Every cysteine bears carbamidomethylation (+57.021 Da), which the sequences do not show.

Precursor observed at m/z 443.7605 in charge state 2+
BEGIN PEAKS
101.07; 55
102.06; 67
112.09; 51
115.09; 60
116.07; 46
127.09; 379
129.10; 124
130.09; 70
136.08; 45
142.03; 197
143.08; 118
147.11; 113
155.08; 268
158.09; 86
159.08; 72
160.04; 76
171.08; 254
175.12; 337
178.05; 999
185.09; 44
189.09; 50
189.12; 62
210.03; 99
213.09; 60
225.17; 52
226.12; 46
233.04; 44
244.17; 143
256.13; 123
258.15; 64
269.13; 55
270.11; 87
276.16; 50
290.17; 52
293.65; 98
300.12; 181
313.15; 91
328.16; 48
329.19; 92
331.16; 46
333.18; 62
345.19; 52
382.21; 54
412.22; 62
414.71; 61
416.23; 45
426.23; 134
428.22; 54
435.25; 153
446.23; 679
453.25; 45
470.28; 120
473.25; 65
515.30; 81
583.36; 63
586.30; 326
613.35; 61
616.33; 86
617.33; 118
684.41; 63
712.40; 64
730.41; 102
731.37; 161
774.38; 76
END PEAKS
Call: RLAELER, probability 0.90
Mods: none
Chemical formula: C37H67N13O12
Calculated mass: 885.5032 Da
Error: +3.6 ppm
Share of listed intensity explained: 16%
Cleavages seen: 5 of 6
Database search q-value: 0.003
Annotation:
BEGIN PEAKS
101.07; 55 "?"
102.06; 67 "imm(E)"
112.09; 51 "imm(R-NH3)"
115.09; 60 "?"
116.07; 46 "?"
127.09; 379 "?"
129.10; 124 "?"
130.09; 70 "?"
136.08; 45 "?"
142.03; 197 "?"
143.08; 118 "?"
147.11; 113 "?"
155.08; 268 "?"
158.09; 86 "y1-NH3"
159.08; 72 "?"
160.04; 76 "?"
171.08; 254 "?"
175.12; 337 "y1"
178.05; 999 "?"
185.09; 44 "?"
189.09; 50 "?"
189.12; 62 "?"
210.03; 99 "?"
213.09; 60 "?"
225.17; 52 "?"
226.12; 46 "?"
233.04; 44 "?"
244.17; 143 "?"
256.13; 123 "?"
258.15; 64 "?"
269.13; 55 "?"
270.11; 87 "?"
276.16; 50 "?"
290.17; 52 "?"
293.65; 98 "?"
300.12; 181 "?"
313.15; 91 "?"
328.16; 48 "?"
329.19; 92 "?"
331.16; 46 "?"
333.18; 62 "?"
345.19; 52 "?"
382.21; 54 "?"
412.22; 62 "?"
414.71; 61 "?"
416.23; 45 "?"
426.23; 134 "?"
428.22; 54 "?"
435.25; 153 "precursor-NH3^2"
446.23; 679 "?"
453.25; 45 "b4-NH3"
470.28; 120 "b4"
473.25; 65 "?"
515.30; 81 "?"
583.36; 63 "b5"
586.30; 326 "?"
613.35; 61 "?"
616.33; 86 "?"
617.33; 118 "y5"
684.41; 63 "a6"
712.40; 64 "b6"
730.41; 102 "y6"
731.37; 161 "?"
774.38; 76 "?"
END PEAKS

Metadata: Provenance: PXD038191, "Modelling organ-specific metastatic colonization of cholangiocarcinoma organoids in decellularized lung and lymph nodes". The sample material stems from Homo sapiens. Decellularized scaffolds homogenized, reduced, alkylated, PNGase F and trypsin digested, C18 stage-tip desalted; nanoLC 90 min gradient, Orbitrap Fusion Lumos, HCD data-dependent acquisition, label-free. Sample conditions: material: decellularized lung tissue. Cleaved with trypsin. Precursors were fragmented using HCD; instrument: Orbitrap Fusion Lumos.